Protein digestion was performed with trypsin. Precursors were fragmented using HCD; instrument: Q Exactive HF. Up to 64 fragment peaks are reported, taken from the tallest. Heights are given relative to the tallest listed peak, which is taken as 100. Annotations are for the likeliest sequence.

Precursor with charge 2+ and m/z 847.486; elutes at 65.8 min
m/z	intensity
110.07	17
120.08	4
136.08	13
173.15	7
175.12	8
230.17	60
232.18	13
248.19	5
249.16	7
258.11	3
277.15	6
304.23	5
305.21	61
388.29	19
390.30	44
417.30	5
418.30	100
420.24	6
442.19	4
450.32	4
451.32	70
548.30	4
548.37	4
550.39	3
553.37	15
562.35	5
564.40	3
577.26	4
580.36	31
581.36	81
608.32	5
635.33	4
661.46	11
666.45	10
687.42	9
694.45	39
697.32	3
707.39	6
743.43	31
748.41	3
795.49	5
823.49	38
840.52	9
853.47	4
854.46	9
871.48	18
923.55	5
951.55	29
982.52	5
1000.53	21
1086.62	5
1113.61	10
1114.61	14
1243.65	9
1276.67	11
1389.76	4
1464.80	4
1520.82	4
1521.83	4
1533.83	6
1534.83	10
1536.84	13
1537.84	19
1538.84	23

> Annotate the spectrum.
- Imm-Y, 136.08
- internal-YI-28, 249.16
- internal-EQ, 258.11
- internal-YI, 277.15
- whole tag, 305.21
- a1, 390.30
- b1, 418.30
- y1, 451.32
- y6-18^2, 548.30
- a2, 553.37
- y2-18, 562.35
- y2, 580.36
- b2, 581.36
- a3, 666.45
- b3, 694.45
- y3, 743.43
- a4, 795.49
- b4, 823.49
- y4-18, 853.47
- y4-17, 854.46
- y4, 871.48
- a5, 923.55
- b5, 951.55
- y5-18, 982.52
- y5, 1000.53
- a6, 1086.62
- y6, 1113.61
- b6, 1114.61
- b7, 1243.65
- y7, 1276.67

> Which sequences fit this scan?
[TMTpro]-LYIEQYEK[TMTpro] 0.99

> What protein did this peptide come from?
Probable phosphoglucomutase, cytoplasmic 1 (At1g23190, O49299), residues 537 to 544 (not unique: other genes encoding it, 8).

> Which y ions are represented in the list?
y1, y2, y3, y4, y5, y6 and y7.

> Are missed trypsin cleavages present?
No, none.

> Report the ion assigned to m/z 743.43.
m/z 743.43 = y3; the last 3 residues (YEK), charge 1+.